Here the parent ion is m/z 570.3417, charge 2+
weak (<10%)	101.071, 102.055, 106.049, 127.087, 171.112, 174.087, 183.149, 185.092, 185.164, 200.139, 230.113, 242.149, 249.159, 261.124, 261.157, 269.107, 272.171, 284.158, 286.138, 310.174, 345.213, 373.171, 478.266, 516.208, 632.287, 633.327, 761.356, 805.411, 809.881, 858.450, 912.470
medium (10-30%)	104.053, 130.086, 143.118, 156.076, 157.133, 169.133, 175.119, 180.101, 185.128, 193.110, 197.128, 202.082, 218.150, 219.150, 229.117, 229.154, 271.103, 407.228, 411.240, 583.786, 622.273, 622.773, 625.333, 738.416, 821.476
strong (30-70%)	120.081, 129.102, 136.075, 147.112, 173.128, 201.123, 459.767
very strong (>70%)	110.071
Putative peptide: IAESQLLIPR, 0.55
Measured neutral mass: 1138.669 Da
Fragment ions: 101.071 (imm Q) | 102.055 (imm E) | 157.133 (a2) | 175.119 (y1) | 185.128 (b2) | 272.171 (y2) | 738.416 (b7-NH3)

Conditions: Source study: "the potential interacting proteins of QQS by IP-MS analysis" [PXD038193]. The origin of the sample is Arabidopsis thaliana. The sample: material: anthers; time: flower stage 12-15; genotype: wild type; extract: anti-FLAG immunoprecipitation. The protease here was trypsin. Acquired on LTQ with HCD.